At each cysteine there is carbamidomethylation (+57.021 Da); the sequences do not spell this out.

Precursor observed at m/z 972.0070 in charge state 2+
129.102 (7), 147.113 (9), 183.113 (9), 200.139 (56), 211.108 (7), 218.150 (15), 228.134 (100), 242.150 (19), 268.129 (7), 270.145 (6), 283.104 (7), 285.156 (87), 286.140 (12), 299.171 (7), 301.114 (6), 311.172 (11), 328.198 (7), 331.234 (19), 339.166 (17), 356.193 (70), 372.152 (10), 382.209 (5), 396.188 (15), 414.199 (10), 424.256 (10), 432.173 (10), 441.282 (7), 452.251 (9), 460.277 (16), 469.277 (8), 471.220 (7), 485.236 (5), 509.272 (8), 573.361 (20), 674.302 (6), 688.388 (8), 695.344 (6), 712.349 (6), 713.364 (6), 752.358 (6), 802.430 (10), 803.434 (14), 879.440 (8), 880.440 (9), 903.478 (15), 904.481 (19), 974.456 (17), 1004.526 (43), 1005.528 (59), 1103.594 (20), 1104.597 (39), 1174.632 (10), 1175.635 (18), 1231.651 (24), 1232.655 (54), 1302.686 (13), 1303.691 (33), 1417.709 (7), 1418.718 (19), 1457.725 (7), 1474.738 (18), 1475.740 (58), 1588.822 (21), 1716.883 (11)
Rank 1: NLGALGDAGAVTTNDLELAK
Estimated confidence: 99%
Theoretical neutral mass: 1942.0007 Da
Residues whose order the peaks leave open: N1-L2
Peak identities: b2 228.134, b3 285.156, b4 356.193, a2 200.139, y9 1004.526, y12 1231.651, y10 1103.594, y5 573.361, y3 331.234, internal LGA 242.150, y15 1474.738, b4-NH3 339.166, y4 460.277, y8 903.478, y2 218.150, y13 1302.686, internal LGD 286.140, internal TTND 432.173, y7 802.430, y11 1174.632, y1 147.113, b5-NH3 452.251, y6 688.388, b5 469.277, b6-NH3 509.272, b3-NH3 268.129, b2-NH3 211.108, a5 441.282, internal GALG 299.171, a4 328.198, y14 1417.709, y1-H2O 129.102, internal GDAG 301.114, b9-NH3 752.358

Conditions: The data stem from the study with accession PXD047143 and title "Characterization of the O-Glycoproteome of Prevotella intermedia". Sample from Prevotella intermedia ATCC 25611 = DSM 20706. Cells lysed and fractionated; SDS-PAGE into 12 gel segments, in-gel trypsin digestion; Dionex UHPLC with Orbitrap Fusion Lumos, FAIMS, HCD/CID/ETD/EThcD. Experimental condition: strain: ATCC 25611. enzyme=trypsin. Instrument used: Orbitrap Fusion Lumos. Fragmentation used: HCD.